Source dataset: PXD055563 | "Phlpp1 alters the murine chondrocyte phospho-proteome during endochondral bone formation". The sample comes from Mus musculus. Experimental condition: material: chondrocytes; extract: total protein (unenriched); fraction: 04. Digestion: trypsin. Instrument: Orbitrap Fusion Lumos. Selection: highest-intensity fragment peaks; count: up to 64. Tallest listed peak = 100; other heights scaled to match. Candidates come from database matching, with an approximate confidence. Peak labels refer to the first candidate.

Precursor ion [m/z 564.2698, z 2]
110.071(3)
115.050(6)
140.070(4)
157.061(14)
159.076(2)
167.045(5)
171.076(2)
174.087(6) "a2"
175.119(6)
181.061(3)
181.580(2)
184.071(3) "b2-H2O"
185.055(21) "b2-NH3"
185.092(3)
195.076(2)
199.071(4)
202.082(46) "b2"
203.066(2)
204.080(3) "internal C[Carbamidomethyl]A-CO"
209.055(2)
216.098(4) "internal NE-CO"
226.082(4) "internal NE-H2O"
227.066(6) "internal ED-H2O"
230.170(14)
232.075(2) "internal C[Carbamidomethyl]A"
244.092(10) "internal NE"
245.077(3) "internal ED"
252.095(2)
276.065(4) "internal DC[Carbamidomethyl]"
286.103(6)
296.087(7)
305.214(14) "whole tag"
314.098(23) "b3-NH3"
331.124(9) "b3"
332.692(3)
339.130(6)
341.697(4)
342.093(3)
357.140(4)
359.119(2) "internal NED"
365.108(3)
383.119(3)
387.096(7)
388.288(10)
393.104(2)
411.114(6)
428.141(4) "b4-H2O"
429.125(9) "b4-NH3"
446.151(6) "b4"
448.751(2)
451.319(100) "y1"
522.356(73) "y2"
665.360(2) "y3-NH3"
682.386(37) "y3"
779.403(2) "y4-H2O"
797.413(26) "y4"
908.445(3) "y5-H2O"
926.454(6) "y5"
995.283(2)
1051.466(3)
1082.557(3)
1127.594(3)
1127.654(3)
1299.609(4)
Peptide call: SNEDC[Carbamidomethyl]AK[TMTpro]
ID confidence: near certain
PTMs: carbamidomethylation on C5 and a TMTpro tag on K7 | Calculated mass: 1126.5249 Da | Mass error: +0.1 ppm | Share of listed intensity explained: 73% | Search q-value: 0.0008 | Source protein: Rab GTPase-binding effector protein 2 (Rabep2, Q91WG2) | Position in protein: 308-314 | Protein's organism: Mus musculus | Neutral mass: 1126.525 Da | Order not shown by the fragments: S1-N2